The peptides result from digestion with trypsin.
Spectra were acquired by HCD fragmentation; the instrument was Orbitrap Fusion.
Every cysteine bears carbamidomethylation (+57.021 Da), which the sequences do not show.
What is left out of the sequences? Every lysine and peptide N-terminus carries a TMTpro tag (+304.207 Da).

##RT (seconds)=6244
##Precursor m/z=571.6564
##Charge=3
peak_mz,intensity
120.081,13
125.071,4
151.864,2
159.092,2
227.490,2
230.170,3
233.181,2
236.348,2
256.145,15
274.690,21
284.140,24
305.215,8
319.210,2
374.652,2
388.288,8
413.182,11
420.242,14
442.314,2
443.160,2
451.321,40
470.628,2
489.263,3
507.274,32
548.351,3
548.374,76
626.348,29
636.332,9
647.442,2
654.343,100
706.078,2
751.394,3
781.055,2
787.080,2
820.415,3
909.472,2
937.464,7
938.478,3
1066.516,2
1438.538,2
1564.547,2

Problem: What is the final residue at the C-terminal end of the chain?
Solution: Lysine, K.

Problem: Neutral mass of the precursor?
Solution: First m/z − 1.00728, then × 3: 1711.947 Da.

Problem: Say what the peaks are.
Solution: 451.321 -> y1; 548.374 -> y2; 274.690 -> y2++; 647.442 -> y3; 420.242 -> b1; 507.274 -> b2; 654.343 -> b3; 751.394 -> b4; 1066.516 -> b6; 489.263 -> b2-H2O; 636.332 -> b3-H2O; 626.348 -> a3; 256.145 -> int(PW-CO); 284.140 -> int(PW); 413.182 -> int(PWE); 120.081 -> immonium F; 159.092 -> immonium W; 305.215 -> tag ion

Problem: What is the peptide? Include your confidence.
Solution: DSFPWEVPK
Confidence: confident

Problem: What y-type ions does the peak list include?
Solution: y1, y2 and y3.

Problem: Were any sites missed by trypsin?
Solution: No missed cleavages.

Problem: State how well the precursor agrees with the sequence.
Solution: Computed m/z 571.6550, giving +2.5 ppm error.